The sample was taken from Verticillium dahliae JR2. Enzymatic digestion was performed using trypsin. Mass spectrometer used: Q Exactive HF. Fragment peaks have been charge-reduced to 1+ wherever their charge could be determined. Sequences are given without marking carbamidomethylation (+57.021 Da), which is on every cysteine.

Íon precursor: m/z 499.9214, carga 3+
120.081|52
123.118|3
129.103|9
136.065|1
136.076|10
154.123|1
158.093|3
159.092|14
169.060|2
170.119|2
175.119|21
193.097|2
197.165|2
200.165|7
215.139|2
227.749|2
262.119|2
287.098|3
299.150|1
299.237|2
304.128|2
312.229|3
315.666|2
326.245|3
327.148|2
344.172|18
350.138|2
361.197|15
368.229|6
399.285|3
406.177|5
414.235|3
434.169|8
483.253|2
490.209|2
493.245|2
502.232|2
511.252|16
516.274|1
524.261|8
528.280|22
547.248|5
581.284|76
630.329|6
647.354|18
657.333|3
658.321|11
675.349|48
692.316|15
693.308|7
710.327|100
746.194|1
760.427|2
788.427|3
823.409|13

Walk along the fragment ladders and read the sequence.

The precursor ion at m/z 499.9214 carries charge 3+, so its neutral mass is 1496.742 Da.

y series from the C-terminal end, starting value H2O + H+ (19.018):
y1 175.119: +156.101 = R
y2 361.197: +186.078 = W
y3 524.261: +163.064 = Y
y4 581.284: +57.023 = G
y5 710.327: +129.043 = E
y6 823.409: +113.082 = L/I
Whole peptide (MH+) minus the last y ion: 674.34 = residues left unassigned

b series, N-terminal residue first, counted from a proton (1.007):
b? 414.235: +413.228 = residues left unassigned
b? 528.280: +114.045 = N
b? 675.349: +147.069 = F
b? 788.427: +113.078 = L/I

Partial sequence: <gap 413.228>NFLEGYWR. L is written for L/I.

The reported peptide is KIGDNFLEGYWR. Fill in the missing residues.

The gap of 413.228 is KIGD, calculated 413.227.
The whole peptide comes to 1496.741 Da, against 1496.742 measured.

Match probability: 0.99
Fragment assignments: y1 +R at 175.119, y2 +W at 361.197, y3 +Y at 524.261, y4 +G at 581.284, y5 +E at 710.327, y6 +L at 823.409, b4 at 414.235, b5 +N at 528.280, b6 +F at 675.349, b7 +L at 788.427, y1-NH3 at 158.093, y2-NH3 at 344.172, y5-H2O at 692.316, y5-NH3 at 693.308, b5-NH3 at 511.252, b6-H2O at 657.333, b6-NH3 at 658.321, a6 at 647.354, int NF at 262.119, int GDN at 287.098, int GDNF at 434.169, Imm-F at 120.081, Imm-Y at 136.076, Imm-W at 159.092